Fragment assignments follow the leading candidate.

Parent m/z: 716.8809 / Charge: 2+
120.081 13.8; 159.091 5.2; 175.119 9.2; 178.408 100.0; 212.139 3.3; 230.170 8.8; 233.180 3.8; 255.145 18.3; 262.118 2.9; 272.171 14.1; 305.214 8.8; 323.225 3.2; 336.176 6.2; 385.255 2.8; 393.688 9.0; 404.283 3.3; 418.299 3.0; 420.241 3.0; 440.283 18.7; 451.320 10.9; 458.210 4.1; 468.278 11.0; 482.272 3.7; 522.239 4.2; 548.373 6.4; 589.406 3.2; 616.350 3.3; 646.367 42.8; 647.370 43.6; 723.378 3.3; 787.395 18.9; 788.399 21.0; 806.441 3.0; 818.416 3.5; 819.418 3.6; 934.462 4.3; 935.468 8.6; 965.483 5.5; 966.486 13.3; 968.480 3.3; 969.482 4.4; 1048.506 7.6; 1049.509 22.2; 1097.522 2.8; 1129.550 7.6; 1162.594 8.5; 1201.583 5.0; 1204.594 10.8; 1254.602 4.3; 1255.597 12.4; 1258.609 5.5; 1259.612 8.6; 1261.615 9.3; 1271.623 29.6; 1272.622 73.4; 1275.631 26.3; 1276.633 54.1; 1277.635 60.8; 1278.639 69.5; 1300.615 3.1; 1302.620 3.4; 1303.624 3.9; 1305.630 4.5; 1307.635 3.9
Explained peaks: immonium F 120.08 | y1+ 175.12 | y2-NH3+ 255.15 | y2+ 272.17 | intact tag 305.21 | y3+ 385.26 | a1+ 440.28 | b1+ 468.28 | y4-NH3+ 482.27 | y5+ 646.37 | b4+ 787.40 | y7+ 818.42 | y7+ iso1 819.42 | b5+ 934.46 | y8+ 965.48 | b6+ 1048.51
Peptide matches:
#1 [TMTpro]-YFGDFNLPR | 99%
Formula: C62[13C]7H98N14[15N]2O17
Precursor mass error: +0.1 ppm
Backbone bonds with an ion: 7 of 8
Protein match: Lupus La protein (SSB, P05455)
Residues: 24-32
Protein's organism: Homo sapiens
Observed mass: 1431.747 Da
Termini: one end was not made by the enzyme
Order not shown by the fragments: G3-D4

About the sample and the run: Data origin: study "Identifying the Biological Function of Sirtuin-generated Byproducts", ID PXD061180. In terms of species, the sample is from Homo sapiens. Conditions of this sample: strain: HCT116; material: cell lysate; extract: soluble fraction after 48-58 °C heat gradient; multiplexed treatments: water control, O-acetyl-ADP-ribose, ADP-ribose, nicotinamide, NAD, AMP (1 mM each). Digestion enzyme: trypsin. MS instrument: Orbitrap Fusion Lumos | fragmentation: HCD.